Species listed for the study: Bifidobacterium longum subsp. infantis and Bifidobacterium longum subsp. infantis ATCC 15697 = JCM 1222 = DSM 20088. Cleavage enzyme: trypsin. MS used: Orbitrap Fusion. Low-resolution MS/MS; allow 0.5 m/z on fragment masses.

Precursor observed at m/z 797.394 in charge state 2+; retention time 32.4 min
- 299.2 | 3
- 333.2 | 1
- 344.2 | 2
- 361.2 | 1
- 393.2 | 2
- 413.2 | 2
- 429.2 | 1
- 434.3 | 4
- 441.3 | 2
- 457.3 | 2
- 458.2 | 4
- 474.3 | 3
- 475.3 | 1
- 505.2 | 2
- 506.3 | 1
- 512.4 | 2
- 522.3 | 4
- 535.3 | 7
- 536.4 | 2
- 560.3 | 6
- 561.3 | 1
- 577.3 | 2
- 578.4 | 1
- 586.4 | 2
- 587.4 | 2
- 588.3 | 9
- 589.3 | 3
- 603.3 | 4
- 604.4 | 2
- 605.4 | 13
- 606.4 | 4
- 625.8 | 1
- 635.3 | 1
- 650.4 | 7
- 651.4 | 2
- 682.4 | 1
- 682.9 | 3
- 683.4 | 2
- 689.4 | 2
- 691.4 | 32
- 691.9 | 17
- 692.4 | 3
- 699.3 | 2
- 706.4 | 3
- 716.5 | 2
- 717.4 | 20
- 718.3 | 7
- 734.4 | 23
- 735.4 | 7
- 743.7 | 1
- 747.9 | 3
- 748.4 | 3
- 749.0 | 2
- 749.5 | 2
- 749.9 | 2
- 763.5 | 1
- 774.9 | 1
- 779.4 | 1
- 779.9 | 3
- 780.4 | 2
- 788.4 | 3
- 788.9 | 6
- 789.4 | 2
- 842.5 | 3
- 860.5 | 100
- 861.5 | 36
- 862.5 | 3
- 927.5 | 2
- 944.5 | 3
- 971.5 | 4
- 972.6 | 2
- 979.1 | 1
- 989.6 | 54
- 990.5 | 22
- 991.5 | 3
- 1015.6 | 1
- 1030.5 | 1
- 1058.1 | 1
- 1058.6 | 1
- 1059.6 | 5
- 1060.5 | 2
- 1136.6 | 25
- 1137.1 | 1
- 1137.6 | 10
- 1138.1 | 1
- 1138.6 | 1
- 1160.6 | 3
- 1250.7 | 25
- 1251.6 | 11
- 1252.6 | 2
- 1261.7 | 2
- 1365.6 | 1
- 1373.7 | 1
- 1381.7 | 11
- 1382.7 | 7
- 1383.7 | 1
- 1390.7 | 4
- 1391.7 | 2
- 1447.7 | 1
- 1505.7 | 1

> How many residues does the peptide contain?
It has 14 residues.

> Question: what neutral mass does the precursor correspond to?
1592.773 Da, the result of (m/z minus 1.00728) times 2.

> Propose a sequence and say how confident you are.
VLMNFEPLDTTEGK (99%)

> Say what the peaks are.
434.3 = y(4), 535.3 = y(5), 650.4 = y(6), 860.5 = y(8), 989.6 = y(9), 1136.6 = y(10), 1250.7 = y(11), 1381.7 = y(12), 691.4 = y(12)^2, 747.9 = y(13)^2, 458.2 = b(4), 605.4 = b(5), 734.4 = b(6), 944.5 = b(8), 1059.6 = b(9), 1160.6 = b(10), 1390.7 = b(12), 842.5 = y(8)-18, 971.5 = y(9)-18, 588.3 = b(5)-17, 716.5 = b(6)-18, 717.4 = b(6)-17, 577.3 = a(5), 706.4 = a(6), 788.4 = precursor-18^2, 536.4 = y(5) 13C, 589.3 = b(5)-17 13C, 606.4 = b(5) 13C, 651.4 = y(6) 13C, 718.3 = b(6)-17 13C, 735.4 = b(6) 13C, 861.5 = y(8) 13C, 990.5 = y(9) 13C, 1060.5 = b(9) 13C, 1251.6 = y(11) 13C, 1382.7 = y(12) 13C, 1391.7 = b(12) 13C